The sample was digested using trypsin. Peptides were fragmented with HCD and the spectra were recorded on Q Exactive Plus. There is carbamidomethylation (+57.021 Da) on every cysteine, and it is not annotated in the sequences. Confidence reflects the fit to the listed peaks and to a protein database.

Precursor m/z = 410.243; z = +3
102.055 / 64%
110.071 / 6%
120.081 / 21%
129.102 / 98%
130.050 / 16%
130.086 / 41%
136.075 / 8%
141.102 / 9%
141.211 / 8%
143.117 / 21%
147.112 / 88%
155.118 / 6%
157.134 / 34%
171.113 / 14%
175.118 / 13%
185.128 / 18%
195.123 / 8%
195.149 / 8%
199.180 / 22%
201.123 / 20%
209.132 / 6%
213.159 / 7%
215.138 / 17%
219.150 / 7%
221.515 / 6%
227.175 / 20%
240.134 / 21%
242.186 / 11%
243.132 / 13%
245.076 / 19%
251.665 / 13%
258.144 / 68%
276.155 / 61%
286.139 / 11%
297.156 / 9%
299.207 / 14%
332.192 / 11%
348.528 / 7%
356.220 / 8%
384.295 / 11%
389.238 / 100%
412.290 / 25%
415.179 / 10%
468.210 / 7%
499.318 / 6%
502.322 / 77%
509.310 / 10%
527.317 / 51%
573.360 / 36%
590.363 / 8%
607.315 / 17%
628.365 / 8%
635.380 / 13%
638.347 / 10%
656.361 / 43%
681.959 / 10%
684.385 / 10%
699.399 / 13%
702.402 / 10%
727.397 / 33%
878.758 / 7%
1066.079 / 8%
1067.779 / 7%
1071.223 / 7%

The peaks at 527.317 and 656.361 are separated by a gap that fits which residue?
Observed 129.044, residue mass 129.043, matched to glutamate (E).

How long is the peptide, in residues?
The peptide is 11 residues long.

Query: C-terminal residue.
The residue is lysine (K).

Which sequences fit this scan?
KLGLDEALLEK (confidence 99%)

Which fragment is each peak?
102.055 Imm-E, 129.102 y1-18, 130.086 y1-17, 141.102 b3-18^2+, 143.117 LG-28 internal, 147.112 y1, 157.134 AL-28 internal, 171.113 LG internal, 185.128 AL internal, 195.123 y3^2+, 199.180 LL-28 internal, 215.138 LE-28 internal, 227.175 LL internal, 242.186 b2, 243.132 LE internal, 245.076 DE internal, 251.665 y4^2+, 258.144 y2-18, 276.155 y2, 286.139 GLD internal, 299.207 b3, 356.220 LLE internal, 384.295 a4, 389.238 y3, 412.290 b4, 415.179 GLDE internal, 502.322 y4, 509.310 b5-18, 527.317 b5, 573.360 y5, 628.365 a6, 638.347 b6-18, 656.361 b6, 684.385 y6-18, 699.399 a7, 702.402 y6, 727.397 b7